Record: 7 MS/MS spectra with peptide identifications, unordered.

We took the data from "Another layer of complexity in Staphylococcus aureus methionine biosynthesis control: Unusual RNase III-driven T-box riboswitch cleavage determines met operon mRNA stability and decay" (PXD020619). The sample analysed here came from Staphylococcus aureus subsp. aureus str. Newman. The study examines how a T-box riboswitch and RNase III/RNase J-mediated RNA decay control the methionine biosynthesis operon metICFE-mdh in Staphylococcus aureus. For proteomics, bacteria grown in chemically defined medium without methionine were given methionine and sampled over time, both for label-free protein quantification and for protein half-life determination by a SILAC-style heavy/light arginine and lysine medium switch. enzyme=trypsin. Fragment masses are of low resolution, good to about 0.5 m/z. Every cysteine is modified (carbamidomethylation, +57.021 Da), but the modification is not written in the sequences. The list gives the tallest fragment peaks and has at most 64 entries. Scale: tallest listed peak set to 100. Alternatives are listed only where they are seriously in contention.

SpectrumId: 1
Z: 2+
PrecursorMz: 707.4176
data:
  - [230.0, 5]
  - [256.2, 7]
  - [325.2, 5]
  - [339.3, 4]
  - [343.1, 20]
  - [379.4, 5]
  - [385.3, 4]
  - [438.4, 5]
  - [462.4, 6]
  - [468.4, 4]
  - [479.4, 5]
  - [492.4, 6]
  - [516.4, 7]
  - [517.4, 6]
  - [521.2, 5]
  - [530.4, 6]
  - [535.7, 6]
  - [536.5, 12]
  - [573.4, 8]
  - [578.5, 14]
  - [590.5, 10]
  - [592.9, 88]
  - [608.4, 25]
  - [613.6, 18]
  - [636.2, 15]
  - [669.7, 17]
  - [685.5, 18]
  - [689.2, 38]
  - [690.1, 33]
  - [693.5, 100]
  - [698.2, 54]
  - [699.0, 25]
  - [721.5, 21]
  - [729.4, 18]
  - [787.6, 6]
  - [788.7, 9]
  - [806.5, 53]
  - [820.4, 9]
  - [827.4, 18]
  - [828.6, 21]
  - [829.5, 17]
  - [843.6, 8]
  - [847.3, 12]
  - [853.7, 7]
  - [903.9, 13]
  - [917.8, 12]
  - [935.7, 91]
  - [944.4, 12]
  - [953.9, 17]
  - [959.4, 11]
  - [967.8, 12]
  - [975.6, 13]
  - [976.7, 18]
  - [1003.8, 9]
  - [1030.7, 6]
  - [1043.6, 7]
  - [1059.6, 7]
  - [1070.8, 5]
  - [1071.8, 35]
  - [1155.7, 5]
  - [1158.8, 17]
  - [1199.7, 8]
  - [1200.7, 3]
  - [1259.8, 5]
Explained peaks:
230.0: b2
256.2: y2
325.2: b3-H2O
343.1: b3
462.4: b4-NH3
468.4: y4
479.4: b4
530.4: b9^2
536.5: y9^2
578.5: y5-H2O
590.5: b5-H2O
592.9: y10^2
608.4: b5
693.5: y6
698.2: precursor-H2O^2
721.5: b6
806.5: y7
935.7: y8
1059.6: b9
1071.8: y9
1158.8: b10
1259.8: b11
Match: NDLK[Label:13C(6)15N(2)]EIPQLVTK[Label:13C(6)15N(2)]
Estimated confidence: firm, 99%
Backbone bonds with an ion: 9 of 11; From protein: Uncharacterized protein (NWMN_1631, A0A0H3KH29); Precursor neutral mass: 1412.821 Da

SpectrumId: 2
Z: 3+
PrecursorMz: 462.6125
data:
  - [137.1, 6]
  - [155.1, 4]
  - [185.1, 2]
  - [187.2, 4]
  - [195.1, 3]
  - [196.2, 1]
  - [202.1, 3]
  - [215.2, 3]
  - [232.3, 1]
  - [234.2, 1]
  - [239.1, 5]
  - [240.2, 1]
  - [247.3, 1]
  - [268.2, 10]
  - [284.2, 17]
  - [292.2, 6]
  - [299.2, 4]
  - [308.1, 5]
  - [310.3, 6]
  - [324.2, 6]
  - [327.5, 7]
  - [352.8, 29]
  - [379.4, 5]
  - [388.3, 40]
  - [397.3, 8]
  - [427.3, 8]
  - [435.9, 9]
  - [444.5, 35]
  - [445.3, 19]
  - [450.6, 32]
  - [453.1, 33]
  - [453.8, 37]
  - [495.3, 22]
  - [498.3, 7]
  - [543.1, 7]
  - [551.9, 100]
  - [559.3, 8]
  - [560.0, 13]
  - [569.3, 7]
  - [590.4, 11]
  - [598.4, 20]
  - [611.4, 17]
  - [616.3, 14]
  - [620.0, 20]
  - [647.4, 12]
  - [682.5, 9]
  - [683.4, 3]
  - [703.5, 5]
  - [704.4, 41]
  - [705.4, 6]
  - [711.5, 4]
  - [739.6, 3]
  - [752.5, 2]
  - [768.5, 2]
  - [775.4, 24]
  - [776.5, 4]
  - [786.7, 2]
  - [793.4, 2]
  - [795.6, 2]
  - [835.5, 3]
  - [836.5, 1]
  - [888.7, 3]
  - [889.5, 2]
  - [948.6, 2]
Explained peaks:
137.1: y1-H2O
155.1: y1
268.2: y2
284.2: b2
324.2: y6^2
352.8: y7^2
388.3: y8^2
397.3: b3
444.5: y9^2
453.8: b9-H2O^2
495.3: y10^2
498.3: b4
551.9: y11^2
560.0: b11^2
590.4: y5
611.4: b5
616.3: b12^2
620.0: y12^2
647.4: y6
682.5: b6
683.4: b6 M+1
704.4: y7
705.4: y7 M+1
739.6: b7
775.4: y8
776.5: y8 M+1
Match: FK[Label:13C(6)15N(2)]ITIAGGQGHLK[Label:13C(6)15N(2)]
Estimated confidence: firm, 99%
Backbone bonds with an ion: 10 of 12; From protein: Aminotransferase, class V (NWMN_1616, A0A0H3K8Z8); Precursor neutral mass: 1384.816 Da

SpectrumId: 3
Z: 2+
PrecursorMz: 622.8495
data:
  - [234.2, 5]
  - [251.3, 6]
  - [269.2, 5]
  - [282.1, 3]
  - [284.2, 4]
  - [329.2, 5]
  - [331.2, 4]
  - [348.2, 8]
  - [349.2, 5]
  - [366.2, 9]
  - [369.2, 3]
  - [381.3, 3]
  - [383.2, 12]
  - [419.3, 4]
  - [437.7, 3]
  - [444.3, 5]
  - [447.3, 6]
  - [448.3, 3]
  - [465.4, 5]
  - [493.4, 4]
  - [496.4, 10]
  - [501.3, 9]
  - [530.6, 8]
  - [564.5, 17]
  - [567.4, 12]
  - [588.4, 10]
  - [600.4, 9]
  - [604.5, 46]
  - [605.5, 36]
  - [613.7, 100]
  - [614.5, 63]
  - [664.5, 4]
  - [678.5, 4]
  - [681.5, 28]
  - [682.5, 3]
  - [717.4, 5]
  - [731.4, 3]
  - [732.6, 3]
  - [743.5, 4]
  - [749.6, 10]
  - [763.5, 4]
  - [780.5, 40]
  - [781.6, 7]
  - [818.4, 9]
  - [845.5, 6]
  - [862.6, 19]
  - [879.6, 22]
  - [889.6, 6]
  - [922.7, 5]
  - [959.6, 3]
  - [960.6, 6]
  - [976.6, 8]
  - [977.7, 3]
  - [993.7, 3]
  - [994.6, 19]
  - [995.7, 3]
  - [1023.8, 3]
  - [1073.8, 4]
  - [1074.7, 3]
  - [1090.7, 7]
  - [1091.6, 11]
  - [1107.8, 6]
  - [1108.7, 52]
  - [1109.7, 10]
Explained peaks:
234.2: b2-NH3
269.2: y2
284.2: y5^2
348.2: b3-H2O
366.2: b3
383.2: y3
447.3: b4-H2O
465.4: b4
496.4: y4
564.5: b5
567.4: y5
613.7: precursor-H2O^2
664.5: y6-NH3
678.5: b6
681.5: y6
682.5: y6 M+1
731.4: b7-H2O
732.6: b7-NH3
749.6: b7
763.5: y7-NH3
780.5: y7
781.6: y7 M+1
845.5: b8-NH3
862.6: b8
879.6: y8
959.6: b9-NH3
976.6: b9
994.6: y9
995.7: y9 M+1
1091.6: y10-NH3
1108.7: y10
1109.7: y10 M+1
Match: K[Label:13C(6)15N(2)]NDVVNALNNK[Label:13C(6)15N(2)]
Estimated confidence: firm, 99%
Backbone bonds with an ion: 9 of 10; From protein: Pyridine nucleotide-disulfide oxidoreductase (NWMN_0557, A0A0H3KB76); Precursor neutral mass: 1243.684 Da

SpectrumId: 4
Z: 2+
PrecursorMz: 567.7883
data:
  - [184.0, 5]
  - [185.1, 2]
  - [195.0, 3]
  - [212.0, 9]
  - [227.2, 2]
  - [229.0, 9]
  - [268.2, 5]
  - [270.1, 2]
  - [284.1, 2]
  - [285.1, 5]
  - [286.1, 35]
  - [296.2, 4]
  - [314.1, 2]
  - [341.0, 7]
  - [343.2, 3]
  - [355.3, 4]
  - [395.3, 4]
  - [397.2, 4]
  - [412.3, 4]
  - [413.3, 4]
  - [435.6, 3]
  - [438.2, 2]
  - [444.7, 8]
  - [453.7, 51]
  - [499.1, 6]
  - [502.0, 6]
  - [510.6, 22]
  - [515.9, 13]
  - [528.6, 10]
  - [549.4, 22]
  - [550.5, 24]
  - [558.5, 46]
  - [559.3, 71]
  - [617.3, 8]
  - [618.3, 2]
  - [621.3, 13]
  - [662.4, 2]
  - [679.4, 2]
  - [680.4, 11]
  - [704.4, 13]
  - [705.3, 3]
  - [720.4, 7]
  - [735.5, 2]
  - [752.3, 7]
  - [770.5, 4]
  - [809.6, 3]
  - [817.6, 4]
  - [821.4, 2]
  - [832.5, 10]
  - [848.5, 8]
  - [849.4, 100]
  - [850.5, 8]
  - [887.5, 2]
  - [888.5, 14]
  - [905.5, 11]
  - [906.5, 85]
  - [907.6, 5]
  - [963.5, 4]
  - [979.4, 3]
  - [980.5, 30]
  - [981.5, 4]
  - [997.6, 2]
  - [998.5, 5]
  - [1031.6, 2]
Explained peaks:
212.0: b2-NH3
229.0: b2
268.2: y2-H2O
286.1: y2
397.2: y3-H2O
438.2: b4-NH3
453.7: y7^2
510.6: y8^2
558.5: precursor-H2O^2
621.3: b5
662.4: y5-H2O
680.4: y5
720.4: b6
809.6: y6
821.4: a7
832.5: b7-NH3
849.4: b7
850.5: b7 M+1
888.5: y7-H2O
906.5: y7
907.6: y7 M+1
963.5: b8-NH3
980.5: b8
981.5: b8 M+1
Match: NNPER[Label:13C(6)15N(4)]VEMK[Label:13C(6)15N(2)]
Estimated confidence: firm, 99%
Backbone bonds with an ion: 8 of 8; From protein: Large ribosomal subunit protein bL33C (rpmG3, A6QH94); Precursor neutral mass: 1133.562 Da

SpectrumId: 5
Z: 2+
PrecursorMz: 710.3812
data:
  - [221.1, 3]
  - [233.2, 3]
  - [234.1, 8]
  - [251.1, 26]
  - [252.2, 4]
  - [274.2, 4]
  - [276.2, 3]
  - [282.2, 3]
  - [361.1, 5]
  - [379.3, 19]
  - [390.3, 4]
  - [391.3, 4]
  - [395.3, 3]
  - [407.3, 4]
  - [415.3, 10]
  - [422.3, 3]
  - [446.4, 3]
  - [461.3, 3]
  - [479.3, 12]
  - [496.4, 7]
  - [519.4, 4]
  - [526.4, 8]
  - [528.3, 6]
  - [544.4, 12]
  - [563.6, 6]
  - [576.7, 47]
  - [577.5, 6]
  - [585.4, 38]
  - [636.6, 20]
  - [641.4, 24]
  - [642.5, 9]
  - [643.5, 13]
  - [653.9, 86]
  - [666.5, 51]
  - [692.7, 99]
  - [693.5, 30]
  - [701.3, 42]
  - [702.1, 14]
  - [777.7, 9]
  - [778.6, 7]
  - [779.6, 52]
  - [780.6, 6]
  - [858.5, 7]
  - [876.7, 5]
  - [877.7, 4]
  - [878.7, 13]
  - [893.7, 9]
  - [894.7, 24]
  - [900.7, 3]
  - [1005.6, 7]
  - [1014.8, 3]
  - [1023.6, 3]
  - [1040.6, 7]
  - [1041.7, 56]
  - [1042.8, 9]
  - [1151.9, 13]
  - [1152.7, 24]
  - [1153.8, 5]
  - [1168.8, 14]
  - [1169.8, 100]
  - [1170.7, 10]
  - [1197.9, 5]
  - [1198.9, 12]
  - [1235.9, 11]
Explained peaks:
233.2: b2-H2O
251.1: b2
379.3: b3
390.3: y6^2
415.3: y3
526.4: b4
544.4: y4
576.7: y9-H2O^2
585.4: y9^2
641.4: b5
642.5: b5 M+1
643.5: y5
653.9: y10^2
701.3: precursor-H2O^2
777.7: b6
779.6: y6
780.6: y6 M+1
858.5: b7-H2O
894.7: y7
1005.6: b8
1023.6: y8-H2O
1041.7: y8
1042.8: y8 M+1
1152.7: y9-NH3
1153.8: y9-NH3 M+1
1169.8: y9
1170.7: y9 M+1
1235.9: b10
Match: LHQFDK[Label:13C(6)15N(2)]VEMVR[Label:13C(6)15N(4)]
Estimated confidence: firm, 99%
Backbone bonds with an ion: 9 of 10; From protein: Serine--tRNA ligase (serS, A6QD48); Precursor neutral mass: 1418.748 Da

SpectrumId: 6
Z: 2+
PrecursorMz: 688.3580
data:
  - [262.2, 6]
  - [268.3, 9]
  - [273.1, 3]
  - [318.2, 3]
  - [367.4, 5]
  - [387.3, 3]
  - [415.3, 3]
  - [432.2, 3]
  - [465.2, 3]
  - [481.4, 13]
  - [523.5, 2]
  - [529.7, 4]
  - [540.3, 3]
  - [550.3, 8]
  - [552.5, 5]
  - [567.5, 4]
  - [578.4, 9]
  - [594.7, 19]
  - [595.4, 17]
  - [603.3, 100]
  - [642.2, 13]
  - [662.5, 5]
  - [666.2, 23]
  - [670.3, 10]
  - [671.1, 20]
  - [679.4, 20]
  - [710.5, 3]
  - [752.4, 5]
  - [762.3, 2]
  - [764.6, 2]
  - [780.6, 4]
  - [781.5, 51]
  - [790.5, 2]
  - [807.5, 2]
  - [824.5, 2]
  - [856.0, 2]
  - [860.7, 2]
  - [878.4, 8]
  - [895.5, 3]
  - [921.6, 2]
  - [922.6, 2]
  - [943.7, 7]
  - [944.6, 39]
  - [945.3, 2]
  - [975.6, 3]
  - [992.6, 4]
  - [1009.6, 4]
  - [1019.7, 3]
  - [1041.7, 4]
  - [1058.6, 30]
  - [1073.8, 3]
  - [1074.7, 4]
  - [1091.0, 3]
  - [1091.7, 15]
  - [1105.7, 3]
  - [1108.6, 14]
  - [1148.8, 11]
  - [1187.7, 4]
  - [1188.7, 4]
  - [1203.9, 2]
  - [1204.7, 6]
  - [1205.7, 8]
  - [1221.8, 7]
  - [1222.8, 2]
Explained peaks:
268.3: y2
318.2: b3
367.4: y3
415.3: b4-NH3
432.2: b4
481.4: y4
552.5: y5
567.5: a5
578.4: b5-NH3
595.4: b5
603.3: y10^2
679.4: precursor-H2O^2
710.5: b6
781.5: y7
807.5: b7-NH3
824.5: b7
878.4: b8-NH3
895.5: b8
944.6: y8
1009.6: b9
1058.6: y9
1108.6: b10
1187.7: y10-H2O
1188.7: y10-NH3
1204.7: b11-NH3
1205.7: y10
1221.8: b11
1222.8: b11 M+1
Match: GIFNYDNANVLK[Label:13C(6)15N(2)]
Estimated confidence: firm, 99%
Backbone bonds with an ion: 10 of 11; From protein: Uncharacterized protein (NWMN_0905, A0A0H3KC02); Precursor neutral mass: 1374.701 Da

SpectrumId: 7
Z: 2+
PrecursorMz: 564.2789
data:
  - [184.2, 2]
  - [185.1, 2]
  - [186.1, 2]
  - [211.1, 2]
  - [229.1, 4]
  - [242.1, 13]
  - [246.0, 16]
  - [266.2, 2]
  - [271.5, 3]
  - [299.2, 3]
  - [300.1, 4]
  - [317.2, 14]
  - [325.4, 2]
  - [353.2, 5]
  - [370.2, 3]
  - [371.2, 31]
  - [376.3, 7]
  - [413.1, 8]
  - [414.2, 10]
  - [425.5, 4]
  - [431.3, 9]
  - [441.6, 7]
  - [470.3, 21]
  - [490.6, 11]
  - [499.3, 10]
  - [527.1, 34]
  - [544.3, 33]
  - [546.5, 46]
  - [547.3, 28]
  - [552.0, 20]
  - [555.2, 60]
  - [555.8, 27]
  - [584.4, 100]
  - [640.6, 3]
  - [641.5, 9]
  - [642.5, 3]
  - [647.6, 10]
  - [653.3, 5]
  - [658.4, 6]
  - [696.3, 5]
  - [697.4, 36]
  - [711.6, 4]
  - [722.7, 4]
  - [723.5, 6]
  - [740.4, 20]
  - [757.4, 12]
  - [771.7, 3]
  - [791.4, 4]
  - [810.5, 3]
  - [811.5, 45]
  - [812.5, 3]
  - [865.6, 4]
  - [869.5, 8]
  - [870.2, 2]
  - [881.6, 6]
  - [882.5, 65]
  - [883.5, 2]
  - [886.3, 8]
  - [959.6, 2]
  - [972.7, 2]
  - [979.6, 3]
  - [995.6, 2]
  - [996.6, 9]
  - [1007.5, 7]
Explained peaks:
185.1: y1
229.1: b2-NH3
242.1: y2
246.0: b2
299.2: b3-H2O
300.1: b3-NH3
317.2: b3
353.2: y3-H2O
371.2: y3
413.1: b4-H2O
414.2: b4-NH3
431.3: b4
470.3: y4
544.3: b5
555.2: precursor-H2O^2
584.4: y5
658.4: b6
697.4: y6
740.4: b7-NH3
757.4: b7
811.5: y7
812.5: y7 M+1
869.5: b8-NH3
882.5: y8
883.5: y8 M+1
979.6: y9-NH3
996.6: y9
Match: MNANINVEGR[Label:13C(6)15N(4)]
Estimated confidence: firm, 99%
Backbone bonds with an ion: 9 of 9; From protein: UDP-N-acetylglucosamine 1-carboxyvinyltransferase 1 (murA1, Q931H5); Precursor neutral mass: 1126.543 Da